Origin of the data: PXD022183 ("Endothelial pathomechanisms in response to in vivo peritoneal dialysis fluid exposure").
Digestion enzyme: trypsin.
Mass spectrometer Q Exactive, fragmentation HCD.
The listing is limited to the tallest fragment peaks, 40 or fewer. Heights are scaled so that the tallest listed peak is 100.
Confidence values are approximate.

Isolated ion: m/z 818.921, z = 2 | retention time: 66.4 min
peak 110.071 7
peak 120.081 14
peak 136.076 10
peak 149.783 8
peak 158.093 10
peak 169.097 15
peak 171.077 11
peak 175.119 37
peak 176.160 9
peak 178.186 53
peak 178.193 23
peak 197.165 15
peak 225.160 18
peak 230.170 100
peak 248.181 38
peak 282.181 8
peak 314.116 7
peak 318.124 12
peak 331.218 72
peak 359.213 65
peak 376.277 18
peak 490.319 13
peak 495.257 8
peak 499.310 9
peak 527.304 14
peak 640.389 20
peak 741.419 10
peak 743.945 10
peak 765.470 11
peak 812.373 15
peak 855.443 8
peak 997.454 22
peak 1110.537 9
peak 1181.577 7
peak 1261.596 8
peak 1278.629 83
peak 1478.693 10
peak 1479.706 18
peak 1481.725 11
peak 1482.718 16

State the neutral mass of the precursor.
1635.827 Da, where the mass equals 2 times (m/z − 1.00728).

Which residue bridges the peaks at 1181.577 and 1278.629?
The residue matching the gap of 97.052 is proline (P), residue mass 97.053.

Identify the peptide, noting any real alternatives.
[TMT6plex]-EPALGQGSFSVC[Carbamidomethyl]R (confidence 0.99)

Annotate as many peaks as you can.
120.08 → imm. F
158.09 → y1-17
169.10 → int PA
175.12 → y1
230.17 → cleaved tag
282.18 → int PAL
318.12 → y2-17
331.22 → a1
359.21 → b1
499.31 → a3
527.30 → b3
640.39 → b4
812.37 → y7
997.45 → y9
1110.54 → y10
1181.58 → y11
1261.60 → y12-17
1278.63 → y12